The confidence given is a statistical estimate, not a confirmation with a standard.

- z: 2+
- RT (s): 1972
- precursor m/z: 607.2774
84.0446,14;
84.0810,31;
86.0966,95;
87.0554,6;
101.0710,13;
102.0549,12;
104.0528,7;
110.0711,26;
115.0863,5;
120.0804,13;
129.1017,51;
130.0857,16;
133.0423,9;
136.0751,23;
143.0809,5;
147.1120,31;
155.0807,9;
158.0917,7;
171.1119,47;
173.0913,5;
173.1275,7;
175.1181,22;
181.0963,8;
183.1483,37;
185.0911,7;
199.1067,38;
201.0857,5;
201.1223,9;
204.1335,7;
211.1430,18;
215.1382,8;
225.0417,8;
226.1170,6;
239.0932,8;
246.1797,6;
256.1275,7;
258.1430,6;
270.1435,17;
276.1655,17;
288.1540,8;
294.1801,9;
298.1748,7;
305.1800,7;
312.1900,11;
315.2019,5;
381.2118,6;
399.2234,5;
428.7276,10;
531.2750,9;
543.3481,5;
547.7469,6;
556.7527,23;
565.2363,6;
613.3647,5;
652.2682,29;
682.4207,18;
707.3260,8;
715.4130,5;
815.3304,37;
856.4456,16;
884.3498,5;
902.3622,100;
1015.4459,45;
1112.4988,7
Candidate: TPLSYSC[+57.0215]ETR (prob. 99%)
Theoretical neutral mass: 1212.5445 Da
Precursor mass error: -3.5 ppm
Bonds covered: 8 of 9
Residues whose order the peaks leave open: C7-E8
Peak labels:
84.0446: imm(E-H2O)
86.0966: imm(L/I)
102.0549: imm(E)
133.0423: imm(C(cam))
136.0751: imm(Y)
158.0917: y1-NH3
171.1119: a2
173.1275: internal LS-CO
175.1181: y1
181.0963: b2-H2O
183.1483: internal PL-CO
199.1067: b2
201.1223: internal LS
211.1430: internal PL
276.1655: y2
294.1801: b3-H2O
298.1748: internal PLS
312.1900: b3
381.2118: b4-H2O
399.2234: b4
547.7469: y9-H2O 2+
556.7527: y9 2+
565.2363: y4
652.2682: y5
815.3304: y6
884.3498: y7-H2O
902.3622: y7
1015.4459: y8
1112.4988: y9

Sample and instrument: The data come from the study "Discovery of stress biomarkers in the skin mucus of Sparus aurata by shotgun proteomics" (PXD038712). The sample material stems from Sparus aurata. Experimental condition: material: skin mucus; treatment: hypoxia. Digest: trypsin. Note that the instrument was Q Exactive.